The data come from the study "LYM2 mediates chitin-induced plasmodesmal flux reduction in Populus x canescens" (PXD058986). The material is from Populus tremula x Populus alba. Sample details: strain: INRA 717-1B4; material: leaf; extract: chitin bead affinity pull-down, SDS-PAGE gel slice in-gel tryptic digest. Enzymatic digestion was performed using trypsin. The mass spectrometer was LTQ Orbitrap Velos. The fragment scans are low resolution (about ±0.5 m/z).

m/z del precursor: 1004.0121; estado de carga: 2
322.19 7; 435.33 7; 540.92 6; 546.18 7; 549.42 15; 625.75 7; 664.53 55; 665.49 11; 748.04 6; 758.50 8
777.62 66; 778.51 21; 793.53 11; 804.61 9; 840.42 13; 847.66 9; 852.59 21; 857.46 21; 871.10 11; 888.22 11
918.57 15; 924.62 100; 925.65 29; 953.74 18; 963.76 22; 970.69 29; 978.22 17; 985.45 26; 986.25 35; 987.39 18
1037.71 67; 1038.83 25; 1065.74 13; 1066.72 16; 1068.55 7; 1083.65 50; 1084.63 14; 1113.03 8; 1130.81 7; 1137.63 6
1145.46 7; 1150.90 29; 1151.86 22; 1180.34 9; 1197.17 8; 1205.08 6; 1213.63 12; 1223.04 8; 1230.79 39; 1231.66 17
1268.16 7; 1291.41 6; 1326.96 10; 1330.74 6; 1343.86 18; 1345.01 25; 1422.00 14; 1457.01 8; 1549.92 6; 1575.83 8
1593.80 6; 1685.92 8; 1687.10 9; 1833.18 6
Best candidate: DVNEQD[Carbamidomethyl]VLLFIDNIFR [70%]; [Carbamidomethyl]-DVNEQDVLLFIDNIFR [15%]
The site of the modification is ambiguous.
Marked peaks (top candidate): 322.19 [y2], 435.33 [y3], 549.42 [y4], 625.75 [y10 2+], 664.53 [y5], 665.49 [y5 isotope], 758.50 [b6], 777.62 [y6], 778.51 [y6 isotope], 840.42 [b7-NH3 or y13 2+], 857.46 [b7], 888.22 [y14-H2O 2+], 924.62 [y7], 925.65 [y7 isotope], 970.69 [b8], 1037.71 [y8], 1038.83 [y8 isotope], 1065.74 [b9-H2O], 1066.72 [b9-NH3], 1083.65 [b9], 1084.63 [b9 isotope], 1150.90 [y9], 1151.86 [y9 isotope], 1230.79 [b10], 1231.66 [b10 isotope], 1343.86 [b11], 1422.00 [y11], 1549.92 [y12], 1685.92 [b14], 1687.10 [b14 isotope], 1833.18 [b15]